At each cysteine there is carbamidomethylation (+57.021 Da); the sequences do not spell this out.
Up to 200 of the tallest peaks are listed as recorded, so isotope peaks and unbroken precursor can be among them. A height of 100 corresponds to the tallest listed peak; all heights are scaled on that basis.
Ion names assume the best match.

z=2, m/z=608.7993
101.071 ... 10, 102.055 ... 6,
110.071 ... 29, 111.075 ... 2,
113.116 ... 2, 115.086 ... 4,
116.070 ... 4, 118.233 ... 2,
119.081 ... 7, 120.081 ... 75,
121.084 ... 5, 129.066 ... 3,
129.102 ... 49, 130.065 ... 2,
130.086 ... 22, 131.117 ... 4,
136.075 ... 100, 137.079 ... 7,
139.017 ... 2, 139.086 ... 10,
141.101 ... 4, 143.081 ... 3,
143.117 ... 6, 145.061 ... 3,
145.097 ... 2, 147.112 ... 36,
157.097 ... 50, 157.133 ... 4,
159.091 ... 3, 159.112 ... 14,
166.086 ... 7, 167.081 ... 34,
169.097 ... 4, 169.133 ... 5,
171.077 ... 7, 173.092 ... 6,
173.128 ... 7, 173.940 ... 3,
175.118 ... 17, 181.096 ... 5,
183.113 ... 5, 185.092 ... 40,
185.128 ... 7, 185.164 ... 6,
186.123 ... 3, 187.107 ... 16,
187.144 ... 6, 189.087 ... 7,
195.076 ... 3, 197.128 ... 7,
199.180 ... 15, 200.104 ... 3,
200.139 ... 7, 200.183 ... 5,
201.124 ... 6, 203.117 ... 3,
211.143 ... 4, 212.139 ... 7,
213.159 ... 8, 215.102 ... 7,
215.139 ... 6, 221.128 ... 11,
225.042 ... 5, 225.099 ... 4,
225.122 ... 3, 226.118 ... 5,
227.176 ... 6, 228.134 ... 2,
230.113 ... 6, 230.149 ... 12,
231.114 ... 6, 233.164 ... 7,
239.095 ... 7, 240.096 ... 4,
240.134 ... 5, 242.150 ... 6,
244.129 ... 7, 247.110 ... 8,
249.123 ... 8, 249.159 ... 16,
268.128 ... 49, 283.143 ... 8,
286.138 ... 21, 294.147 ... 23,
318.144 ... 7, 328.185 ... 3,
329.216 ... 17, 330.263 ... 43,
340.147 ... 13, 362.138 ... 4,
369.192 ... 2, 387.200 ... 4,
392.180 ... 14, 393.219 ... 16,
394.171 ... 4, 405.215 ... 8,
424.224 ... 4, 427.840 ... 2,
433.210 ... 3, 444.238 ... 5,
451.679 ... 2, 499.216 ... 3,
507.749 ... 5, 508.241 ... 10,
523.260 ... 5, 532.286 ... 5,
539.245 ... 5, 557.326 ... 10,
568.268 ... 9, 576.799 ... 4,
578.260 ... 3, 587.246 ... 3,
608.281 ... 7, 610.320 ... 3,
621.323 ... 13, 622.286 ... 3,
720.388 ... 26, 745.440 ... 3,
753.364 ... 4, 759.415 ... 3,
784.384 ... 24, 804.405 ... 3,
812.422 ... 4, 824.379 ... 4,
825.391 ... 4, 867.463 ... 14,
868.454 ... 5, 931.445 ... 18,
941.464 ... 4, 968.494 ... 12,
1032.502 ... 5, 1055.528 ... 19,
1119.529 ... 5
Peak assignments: [(136.075, "imm(Y)"), (120.081, "imm(F)"), (157.097, "a_2"), (129.102, "y_1-H2O"), (268.128, "b_3-H2O"), (185.092, "b_2"), (147.112, "y_1"), (167.081, "b_2-H2O"), (720.388, "y_6-CH4SO"), (784.384, "y_6"), (294.147, "y_2"), (130.086, "y_1-NH3"), (286.138, "b_3"), (931.445, "y_7"), (329.216, "y_3-CH4SO"), (187.107, "int(DV-CO)"), (393.219, "y_3"), (867.463, "y_7-CH4SO"), (392.180, "int(YLD)"), (621.323, "y_5"), (230.149, "y_2-CH4SO"), (221.128, "int(TF-CO)"), (508.241, "y_4"), (557.326, "y_5-CH4SO"), (247.110, "int(VM[Oxidation])"), (405.215, "a_4"), (249.123, "int(TF)"), (215.102, "int(DV)"), (171.077, "int(ST-H2O)"), (189.087, "int(ST)"), (137.079, "imm(Y) 13C"), (231.114, "int(TF-H2O)"), (1032.502, "y_8"), (121.084, "imm(F) 13C"), (539.245, "int(FYLD)"), (507.749, "y_8-H2O 2+"), (1119.529, "y_9"), (362.138, "int(DVM[Oxidation])"), (576.799, "precursor-CH4SO 2+"), (824.379, "b_7"), (424.224, "int(FYL)"), (499.216, "int(STFY)"), (328.185, "int(LDV)"), (578.260, "b_5-H2O"), (433.210, "b_4")]
Suggested sequence: PSTFYLDVM[Oxidation]K (99%)
Molecular formula: C56H85N11O17S | Share of listed intensity explained: 60% | Bonds covered: 9 of 9 | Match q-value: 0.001 | Source protein: Delta-aminolevulinic acid dehydratase (DASC09_020610, A0AAV5QJ70) | Residues: 264-273 | Precursor neutral mass: 1215.584 Da

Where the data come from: Derived from Saccharomycopsis capsularis. Experimental condition: strain: NRRL Y-17639; genotype: tRNA-Leu(CAG) deletion; material: cells; medium: YPD agar; time: 3 days vegetative growth. Proteins were cut into peptides with trypsin. The experiment used Q Exactive as its mass spectrometer. Charge deconvolution was applied to those fragments whose charge was readable.